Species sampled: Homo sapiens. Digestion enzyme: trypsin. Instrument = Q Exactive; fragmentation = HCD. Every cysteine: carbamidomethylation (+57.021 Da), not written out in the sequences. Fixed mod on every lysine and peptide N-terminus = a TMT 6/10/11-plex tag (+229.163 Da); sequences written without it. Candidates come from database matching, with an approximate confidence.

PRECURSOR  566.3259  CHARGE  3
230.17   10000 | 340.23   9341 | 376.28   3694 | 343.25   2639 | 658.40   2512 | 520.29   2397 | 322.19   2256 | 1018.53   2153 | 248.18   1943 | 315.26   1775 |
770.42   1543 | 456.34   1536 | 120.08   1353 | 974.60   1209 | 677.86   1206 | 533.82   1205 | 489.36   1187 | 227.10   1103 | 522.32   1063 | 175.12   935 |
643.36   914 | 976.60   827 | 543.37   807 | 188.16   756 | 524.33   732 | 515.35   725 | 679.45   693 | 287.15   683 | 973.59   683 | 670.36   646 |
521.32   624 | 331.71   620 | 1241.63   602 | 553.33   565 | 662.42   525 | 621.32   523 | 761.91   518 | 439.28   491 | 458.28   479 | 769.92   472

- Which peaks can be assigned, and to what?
    376.28 y1 +K
  679.45 y3 +FR
  340.23 y3++
  520.29 y7++
  1241.63 y9 +SD
  621.32 y9++
  677.86 y10++ +I
  343.25 b1 +I
  456.34 b2 +I
  543.37 b3 +S
  658.40 b4 +D
  1018.53 b8
  515.35 y2-NH3
  662.42 y3-NH3
  331.71 y3-NH3++
  315.26 a1
  120.08 Imm-F
  230.17 intact tag

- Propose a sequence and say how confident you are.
  IISDTSGDFRK - firm